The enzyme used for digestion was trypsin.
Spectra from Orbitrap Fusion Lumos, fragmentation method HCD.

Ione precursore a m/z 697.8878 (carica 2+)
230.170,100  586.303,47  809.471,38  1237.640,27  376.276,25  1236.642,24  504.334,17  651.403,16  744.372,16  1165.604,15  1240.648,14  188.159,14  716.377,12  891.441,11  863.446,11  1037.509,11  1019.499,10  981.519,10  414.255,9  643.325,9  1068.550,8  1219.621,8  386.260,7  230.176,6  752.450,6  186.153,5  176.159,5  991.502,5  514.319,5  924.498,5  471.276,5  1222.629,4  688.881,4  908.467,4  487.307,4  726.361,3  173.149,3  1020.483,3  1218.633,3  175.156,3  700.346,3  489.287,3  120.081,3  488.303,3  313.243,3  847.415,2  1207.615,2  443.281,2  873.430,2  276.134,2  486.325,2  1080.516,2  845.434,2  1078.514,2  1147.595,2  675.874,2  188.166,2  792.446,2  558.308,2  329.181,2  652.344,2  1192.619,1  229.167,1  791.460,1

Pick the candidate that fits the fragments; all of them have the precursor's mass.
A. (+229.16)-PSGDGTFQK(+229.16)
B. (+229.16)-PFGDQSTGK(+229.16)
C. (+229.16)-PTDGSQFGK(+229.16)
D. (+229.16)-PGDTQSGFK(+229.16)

Best fit: A
b and y ions that find a matching peak: 15 for A, 3 for B, 3 for C and 3 for D.

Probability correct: 0.99
Ions assigned: y1 = 376.276 | y2 = 504.334 | y3 = 651.403 | y4 = 752.450 | y5 = 809.471 | y6 = 924.498 | y7 = 981.519 | y8 = 1068.550 | b2 = 414.255 | b3 = 471.276 | b4 = 586.303 | b5 = 643.325 | b6 = 744.372 | b7 = 891.441 | b8 = 1019.499 | y2-H2O = 486.325 | y2-NH3 = 487.307 | y5-H2O = 791.460 | y5-NH3 = 792.446 | b6-H2O = 726.361 | b7-H2O = 873.430 | a2 = 386.260 | a3 = 443.281 | a4 = 558.308 | a6 = 716.377 | a7 = 863.446 | a8 = 991.502 | p-H2O++ = 688.881 | int. FQ = 276.134 | imm(F) = 120.081 | cleaved tag = 230.170